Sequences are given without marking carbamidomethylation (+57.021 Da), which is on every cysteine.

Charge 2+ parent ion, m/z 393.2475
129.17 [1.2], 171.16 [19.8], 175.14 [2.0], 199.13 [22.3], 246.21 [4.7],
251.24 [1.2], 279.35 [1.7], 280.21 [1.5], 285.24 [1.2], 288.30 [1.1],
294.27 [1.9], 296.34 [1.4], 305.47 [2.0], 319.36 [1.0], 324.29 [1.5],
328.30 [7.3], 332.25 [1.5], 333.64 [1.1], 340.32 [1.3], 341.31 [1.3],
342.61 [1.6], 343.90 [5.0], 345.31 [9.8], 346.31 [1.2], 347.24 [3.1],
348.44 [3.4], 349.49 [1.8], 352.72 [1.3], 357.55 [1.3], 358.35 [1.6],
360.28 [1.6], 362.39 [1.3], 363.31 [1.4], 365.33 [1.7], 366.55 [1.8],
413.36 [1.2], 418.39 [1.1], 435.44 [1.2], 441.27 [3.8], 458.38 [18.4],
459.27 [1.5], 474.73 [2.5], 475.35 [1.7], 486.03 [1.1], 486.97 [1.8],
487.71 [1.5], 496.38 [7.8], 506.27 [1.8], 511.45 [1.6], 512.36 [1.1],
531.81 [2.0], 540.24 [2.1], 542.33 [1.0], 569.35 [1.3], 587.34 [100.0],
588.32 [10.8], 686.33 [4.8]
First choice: VVEIVAR, 99%
Modified residues: none | Formula: C35H64N10O10 | Theoretical neutral mass: 784.4807 Da | Share of listed intensity explained: 70%
Annotated peaks:
129.17 [1.2] "?", 171.16 [19.8] "a2", 175.14 [2.0] "?", 199.13 [22.3] "b2", 246.21 [4.7] "y2",
251.24 [1.2] "?", 279.35 [1.7] "?", 280.21 [1.5] "?", 285.24 [1.2] "?", 288.30 [1.1] "?",
294.27 [1.9] "?", 296.34 [1.4] "?", 305.47 [2.0] "?", 319.36 [1.0] "?", 324.29 [1.5] "?",
328.30 [7.3] "?", 332.25 [1.5] "?", 333.64 [1.1] "?", 340.32 [1.3] "?", 341.31 [1.3] "?",
342.61 [1.6] "?", 343.90 [5.0] "y6^2", 345.31 [9.8] "y3", 346.31 [1.2] "?", 347.24 [3.1] "?",
348.44 [3.4] "?", 349.49 [1.8] "?", 352.72 [1.3] "?", 357.55 [1.3] "?", 358.35 [1.6] "?",
360.28 [1.6] "?", 362.39 [1.3] "?", 363.31 [1.4] "?", 365.33 [1.7] "?", 366.55 [1.8] "?",
413.36 [1.2] "?", 418.39 [1.1] "?", 435.44 [1.2] "?", 441.27 [3.8] "?", 458.38 [18.4] "y4",
459.27 [1.5] "y4 M+1", 474.73 [2.5] "?", 475.35 [1.7] "?", 486.03 [1.1] "?", 486.97 [1.8] "?",
487.71 [1.5] "?", 496.38 [7.8] "?", 506.27 [1.8] "?", 511.45 [1.6] "?", 512.36 [1.1] "?",
531.81 [2.0] "?", 540.24 [2.1] "b5", 542.33 [1.0] "?", 569.35 [1.3] "?", 587.34 [100.0] "y5",
588.32 [10.8] "y5 M+1", 686.33 [4.8] "y6"

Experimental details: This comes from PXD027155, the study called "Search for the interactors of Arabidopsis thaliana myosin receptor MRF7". Taxon: Arabidopsis thaliana. The sample: strain: Col-0; material: whole seedlings; genotype: overexpression of GFP-ΔMRF7 (lacking DUF593); treatment: GFP-Trap pull-down; time: 2 weeks; medium: half-strength MS agar; extract: GFP-Trap co-immunoprecipitate, in-gel trypsin digest. Digestion of the proteins employed trypsin. Acquisition details: instrument LTQ Orbitrap Velos, fragmentation CID. Expect fragment mass errors of up to 0.5 m/z.